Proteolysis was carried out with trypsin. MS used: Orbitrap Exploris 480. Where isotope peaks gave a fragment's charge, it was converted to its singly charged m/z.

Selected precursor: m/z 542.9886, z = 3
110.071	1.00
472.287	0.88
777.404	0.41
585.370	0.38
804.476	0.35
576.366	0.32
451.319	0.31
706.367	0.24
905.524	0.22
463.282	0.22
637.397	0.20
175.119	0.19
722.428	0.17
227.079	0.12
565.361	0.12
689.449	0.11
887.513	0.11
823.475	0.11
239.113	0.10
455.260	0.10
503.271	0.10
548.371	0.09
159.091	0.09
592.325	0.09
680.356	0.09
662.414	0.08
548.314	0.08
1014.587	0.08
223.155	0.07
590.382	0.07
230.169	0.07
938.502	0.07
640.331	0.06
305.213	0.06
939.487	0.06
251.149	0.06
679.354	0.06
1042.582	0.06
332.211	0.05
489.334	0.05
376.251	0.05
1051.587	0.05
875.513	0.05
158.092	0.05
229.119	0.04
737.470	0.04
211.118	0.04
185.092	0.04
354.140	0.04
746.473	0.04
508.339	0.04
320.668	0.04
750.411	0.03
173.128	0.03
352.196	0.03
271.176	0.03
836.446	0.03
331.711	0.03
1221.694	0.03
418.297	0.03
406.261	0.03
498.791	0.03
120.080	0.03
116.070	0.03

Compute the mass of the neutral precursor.
Applying (m/z − 1.00728) × 3 yields 1625.944 Da.

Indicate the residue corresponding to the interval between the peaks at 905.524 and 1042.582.
The peaks are 137.058 apart, matching histidine (H) with residue mass 137.059.

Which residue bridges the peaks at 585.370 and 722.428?
The gap comes to 137.058. The residue that fits is histidine (H), residue mass 137.059.

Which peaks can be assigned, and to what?
110.071 -> imm. H | 472.287 -> y4+ | 585.370 -> y5+ | 804.476 -> b5+ | 576.366 -> b3+ | 905.524 -> b6+ | 463.282 -> b2+ | 175.119 -> y1+ | 722.428 -> y6+ | 689.449 -> b4+ | 887.513 -> b6-H2O+ | 823.475 -> y7+ | 239.113 -> internal TH | 455.260 -> y4-NH3+ | 548.371 -> a3+ | 1014.587 -> a7+ | 223.155 -> internal HI-CO | 938.502 -> y8+ | 305.213 -> tag ion | 251.149 -> internal HI | 1042.582 -> b7+ | 1051.587 -> y9+ | 158.092 -> y1-NH3+ | 229.119 -> internal LD | 211.118 -> internal TH-CO | 185.092 -> internal PS | 354.140 -> internal DTH | 352.196 -> internal THI | 271.176 -> y2-NH3+ | 1221.694 -> y11+ | 406.261 -> b1+

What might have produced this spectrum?
[TMTpro]-TGLLDTHIPSIR, confident, 99%

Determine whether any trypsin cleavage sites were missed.
None were missed.

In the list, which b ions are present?
b1, b2, b3, b4, b5, b6 and b7.

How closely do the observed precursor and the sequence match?
Compared with the calculated m/z (542.9881), the error amounts to +0.9 ppm.